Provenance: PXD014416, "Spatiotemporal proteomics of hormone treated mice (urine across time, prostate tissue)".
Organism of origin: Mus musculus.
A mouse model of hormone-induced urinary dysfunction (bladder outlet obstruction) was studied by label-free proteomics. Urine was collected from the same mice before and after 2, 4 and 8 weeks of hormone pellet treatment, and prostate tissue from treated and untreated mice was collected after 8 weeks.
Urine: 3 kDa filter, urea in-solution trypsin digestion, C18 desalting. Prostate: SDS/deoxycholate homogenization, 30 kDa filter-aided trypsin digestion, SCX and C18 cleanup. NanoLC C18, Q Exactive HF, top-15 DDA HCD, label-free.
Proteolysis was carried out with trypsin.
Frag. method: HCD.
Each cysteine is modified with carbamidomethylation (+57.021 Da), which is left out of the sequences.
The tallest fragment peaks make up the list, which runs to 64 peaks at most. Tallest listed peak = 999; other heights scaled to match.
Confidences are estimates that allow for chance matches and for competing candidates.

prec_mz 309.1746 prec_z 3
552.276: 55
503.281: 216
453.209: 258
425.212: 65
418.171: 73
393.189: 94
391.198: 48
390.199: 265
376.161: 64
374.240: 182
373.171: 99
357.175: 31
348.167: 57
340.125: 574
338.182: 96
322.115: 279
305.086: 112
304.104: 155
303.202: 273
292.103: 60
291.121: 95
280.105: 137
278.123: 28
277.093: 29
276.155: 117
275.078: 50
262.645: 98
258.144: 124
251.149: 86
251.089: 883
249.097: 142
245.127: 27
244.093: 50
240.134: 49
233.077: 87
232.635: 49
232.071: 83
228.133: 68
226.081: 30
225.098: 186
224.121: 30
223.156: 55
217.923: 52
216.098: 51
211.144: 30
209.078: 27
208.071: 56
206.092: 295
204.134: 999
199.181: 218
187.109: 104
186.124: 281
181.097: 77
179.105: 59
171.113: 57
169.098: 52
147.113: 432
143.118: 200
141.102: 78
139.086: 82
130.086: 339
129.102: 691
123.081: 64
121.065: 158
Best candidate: DSHLVAVGK
Estimated confidence: near certain, 99%
PTMs: none
Calculated mass: 924.5029 Da
Intensity explained: 47%
Bonds covered: 6 of 8
Measured neutral mass: 924.502 Da
Annotation:
552.276: 55 <b5>
503.281: 216 <unassigned>
453.209: 258 <b4>
425.212: 65 <a4>
418.171: 73 <unassigned>
393.189: 94 <unassigned>
391.198: 48 <unassigned>
390.199: 265 <unassigned>
376.161: 64 <unassigned>
374.240: 182 <y4>
373.171: 99 <unassigned>
357.175: 31 <unassigned>
348.167: 57 <unassigned>
340.125: 574 <b3>
338.182: 96 <SHL internal>
322.115: 279 <b3-18>
305.086: 112 <unassigned>
304.104: 155 <unassigned>
303.202: 273 <y3>
292.103: 60 <unassigned>
291.121: 95 <unassigned>
280.105: 137 <unassigned>
278.123: 28 <unassigned>
277.093: 29 <unassigned>
276.155: 117 <unassigned>
275.078: 50 <unassigned>
262.645: 98 <unassigned>
258.144: 124 <unassigned>
251.149: 86 <unassigned>
251.089: 883 <unassigned>
249.097: 142 <unassigned>
245.127: 27 <unassigned>
244.093: 50 <unassigned>
240.134: 49 <unassigned>
233.077: 87 <unassigned>
232.635: 49 <unassigned>
232.071: 83 <unassigned>
228.133: 68 <AVG internal>
226.081: 30 <unassigned>
225.098: 186 <unassigned>
224.121: 30 <unassigned>
223.156: 55 <unassigned>
217.923: 52 <unassigned>
216.098: 51 <unassigned>
211.144: 30 <unassigned>
209.078: 27 <unassigned>
208.071: 56 <unassigned>
206.092: 295 <unassigned>
204.134: 999 <y2>
199.181: 218 <unassigned>
187.109: 104 <y2-17>
186.124: 281 <y2-18>
181.097: 77 <unassigned>
179.105: 59 <unassigned>
171.113: 57 <unassigned>
169.098: 52 <unassigned>
147.113: 432 <y1>
143.118: 200 <unassigned>
141.102: 78 <unassigned>
139.086: 82 <unassigned>
130.086: 339 <y1-17>
129.102: 691 <y1-18>
123.081: 64 <unassigned>
121.065: 158 <unassigned>